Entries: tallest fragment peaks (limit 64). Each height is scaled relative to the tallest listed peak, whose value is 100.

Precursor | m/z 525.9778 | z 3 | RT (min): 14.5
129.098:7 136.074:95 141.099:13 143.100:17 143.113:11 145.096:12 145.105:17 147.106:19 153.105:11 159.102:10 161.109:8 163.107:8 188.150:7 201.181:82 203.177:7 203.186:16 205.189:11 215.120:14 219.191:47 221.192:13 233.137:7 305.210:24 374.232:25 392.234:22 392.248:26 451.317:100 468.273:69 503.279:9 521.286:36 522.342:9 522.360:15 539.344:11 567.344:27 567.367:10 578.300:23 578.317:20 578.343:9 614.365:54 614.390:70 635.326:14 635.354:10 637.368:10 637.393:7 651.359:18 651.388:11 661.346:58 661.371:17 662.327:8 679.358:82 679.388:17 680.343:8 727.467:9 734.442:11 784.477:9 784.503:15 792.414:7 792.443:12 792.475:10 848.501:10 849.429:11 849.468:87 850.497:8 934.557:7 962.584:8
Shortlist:
* [iTRAQ8plex]-SEGTLGLYK[iTRAQ8plex] (99%)
Molecular formula: C57[13C]14H118N16[15N]2O21
Theoretical neutral mass: 1574.9129 Da
Error: -0.9 ppm
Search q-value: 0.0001
From protein: Uncharacterized protein (Ahy_B06g084556, A0A444YS80)
Location: 217-225
Protein's organism: Arachis hypogaea
Measured neutral mass: 1574.912 Da
Stretches of unproven order: none
Labelled peaks: 136.07 (imm(Y)), 392.25 (b1), 451.32 (y1), 503.28 (b2-H2O), 521.29 (b2), 578.32 (b3), 614.39 (y2), 651.36 (a4), 661.35 (b4-H2O), 679.36 (b4), 727.47 (y3), 784.48 (y4), 792.44 (b5), 849.47 (b6)

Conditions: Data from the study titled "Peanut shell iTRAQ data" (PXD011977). Organism: Arachis hypogaea. Sample details: run type: fraction series; material: shell; extract: high-pH reversed-phase peptide fraction; itraq channels: mixed treatment conditions. Digestion of the proteins employed trypsin. What were the spectra measured on? TripleTOF 5600.